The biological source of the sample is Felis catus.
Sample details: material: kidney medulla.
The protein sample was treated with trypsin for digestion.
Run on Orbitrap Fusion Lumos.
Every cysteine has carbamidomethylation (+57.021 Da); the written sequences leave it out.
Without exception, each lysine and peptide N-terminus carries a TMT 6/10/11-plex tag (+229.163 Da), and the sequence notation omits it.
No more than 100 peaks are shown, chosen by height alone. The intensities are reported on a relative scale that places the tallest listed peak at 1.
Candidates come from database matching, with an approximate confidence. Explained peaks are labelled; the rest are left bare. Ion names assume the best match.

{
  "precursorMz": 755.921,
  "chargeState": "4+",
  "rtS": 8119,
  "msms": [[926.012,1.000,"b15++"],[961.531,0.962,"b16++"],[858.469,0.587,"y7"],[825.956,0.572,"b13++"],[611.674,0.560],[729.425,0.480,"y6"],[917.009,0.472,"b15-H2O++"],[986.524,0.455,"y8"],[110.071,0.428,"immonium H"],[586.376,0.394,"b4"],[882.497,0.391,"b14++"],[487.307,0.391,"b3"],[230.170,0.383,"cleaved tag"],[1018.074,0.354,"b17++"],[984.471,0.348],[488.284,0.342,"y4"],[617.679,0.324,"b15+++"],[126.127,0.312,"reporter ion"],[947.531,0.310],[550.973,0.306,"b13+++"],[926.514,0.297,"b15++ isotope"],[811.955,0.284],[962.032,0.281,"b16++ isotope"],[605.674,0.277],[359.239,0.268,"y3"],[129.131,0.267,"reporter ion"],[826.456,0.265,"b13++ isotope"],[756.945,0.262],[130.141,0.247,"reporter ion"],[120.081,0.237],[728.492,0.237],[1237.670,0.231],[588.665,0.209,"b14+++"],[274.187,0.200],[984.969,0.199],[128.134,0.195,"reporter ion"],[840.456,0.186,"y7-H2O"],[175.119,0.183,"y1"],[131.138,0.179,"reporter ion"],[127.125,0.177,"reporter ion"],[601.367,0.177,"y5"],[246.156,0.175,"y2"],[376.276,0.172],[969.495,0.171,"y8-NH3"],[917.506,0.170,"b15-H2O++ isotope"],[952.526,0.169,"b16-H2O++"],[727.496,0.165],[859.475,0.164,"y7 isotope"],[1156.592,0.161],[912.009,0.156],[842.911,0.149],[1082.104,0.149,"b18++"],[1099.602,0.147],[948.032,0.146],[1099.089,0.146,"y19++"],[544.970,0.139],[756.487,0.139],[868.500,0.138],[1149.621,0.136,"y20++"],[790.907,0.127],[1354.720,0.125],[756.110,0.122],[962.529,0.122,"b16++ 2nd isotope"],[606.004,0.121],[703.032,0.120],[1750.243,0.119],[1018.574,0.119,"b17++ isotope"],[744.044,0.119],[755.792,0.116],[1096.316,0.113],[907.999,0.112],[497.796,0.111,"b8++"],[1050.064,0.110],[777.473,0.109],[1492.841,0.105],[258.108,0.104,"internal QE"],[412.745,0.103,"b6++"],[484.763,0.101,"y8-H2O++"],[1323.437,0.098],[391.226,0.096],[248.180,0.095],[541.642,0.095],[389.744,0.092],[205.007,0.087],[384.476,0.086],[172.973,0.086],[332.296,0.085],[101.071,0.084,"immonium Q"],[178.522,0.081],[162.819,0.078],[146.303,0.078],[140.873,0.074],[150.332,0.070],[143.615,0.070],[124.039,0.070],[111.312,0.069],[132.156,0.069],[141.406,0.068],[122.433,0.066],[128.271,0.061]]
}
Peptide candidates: {"SGLVHTVALREEELSALQEQLELAR": "99%"}
Modifications: only the fixed ones; Elemental formula: C128[13C]4H223N36[15N]O43; Calculated mass: 3019.6505 Da; Matched intensity: 63%; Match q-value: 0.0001; From protein: Huntingtin interacting protein 1 (HIP1, A0ABI7WAI4); Measured neutral mass: 3019.655 Da; Stretches of unproven order: S1-L3, V7-A8, L9-E13